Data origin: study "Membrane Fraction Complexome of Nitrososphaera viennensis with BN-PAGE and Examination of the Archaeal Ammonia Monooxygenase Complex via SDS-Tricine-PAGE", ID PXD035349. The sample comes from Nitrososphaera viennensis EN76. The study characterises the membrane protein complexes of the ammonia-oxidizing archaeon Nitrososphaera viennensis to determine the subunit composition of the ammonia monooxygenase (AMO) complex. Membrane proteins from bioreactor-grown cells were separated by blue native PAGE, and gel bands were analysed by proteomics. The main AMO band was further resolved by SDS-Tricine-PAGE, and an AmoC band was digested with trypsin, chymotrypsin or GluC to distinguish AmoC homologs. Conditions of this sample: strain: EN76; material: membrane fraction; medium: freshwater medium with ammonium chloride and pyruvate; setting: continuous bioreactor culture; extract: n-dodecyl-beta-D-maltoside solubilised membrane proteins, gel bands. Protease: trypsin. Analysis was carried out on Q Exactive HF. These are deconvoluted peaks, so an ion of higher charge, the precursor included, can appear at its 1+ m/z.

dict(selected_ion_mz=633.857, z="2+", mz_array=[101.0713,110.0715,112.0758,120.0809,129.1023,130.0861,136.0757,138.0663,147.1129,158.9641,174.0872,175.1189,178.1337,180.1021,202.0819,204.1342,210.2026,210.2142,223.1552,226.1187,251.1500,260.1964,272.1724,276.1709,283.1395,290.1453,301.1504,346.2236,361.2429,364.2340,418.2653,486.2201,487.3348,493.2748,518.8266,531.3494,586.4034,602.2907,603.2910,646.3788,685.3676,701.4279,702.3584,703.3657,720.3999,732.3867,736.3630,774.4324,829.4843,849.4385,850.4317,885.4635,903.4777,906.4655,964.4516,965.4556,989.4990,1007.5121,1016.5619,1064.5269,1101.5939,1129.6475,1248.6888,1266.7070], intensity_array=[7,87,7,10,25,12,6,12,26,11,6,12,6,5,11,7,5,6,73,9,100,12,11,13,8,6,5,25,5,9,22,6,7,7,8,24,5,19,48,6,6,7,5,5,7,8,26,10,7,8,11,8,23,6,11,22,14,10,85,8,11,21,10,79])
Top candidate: HLLEQDIGTLK
Estimated confidence: near certain, 99%
Competing matches: none found
PTMs: none
Chemical formula: C56H95N15O18
Protein: Uncharacterized protein (NVIE_1212, A0A060HFQ5)
Taxon: Nitrososphaera viennensis
Interpreted peaks:
147.1129,y1
260.1964,y2
361.2429,y3
418.2653,y4
531.3494,y5
646.3788,y6
774.4324,y7
903.4777,y8
1016.5619,y9
1129.6475,y10
251.1500,b2
364.2340,b3
493.2748,b4
736.3630,b6
849.4385,b7
906.4655,b8
1007.5121,b9
129.1023,y1-18
130.0861,y1-17
885.4635,y8-18
346.2236,b3-18
989.4990,b9-18
223.1552,a2
1266.7070,parent
486.2201,internal LEQD
101.0713,imm. Q
110.0715,imm. H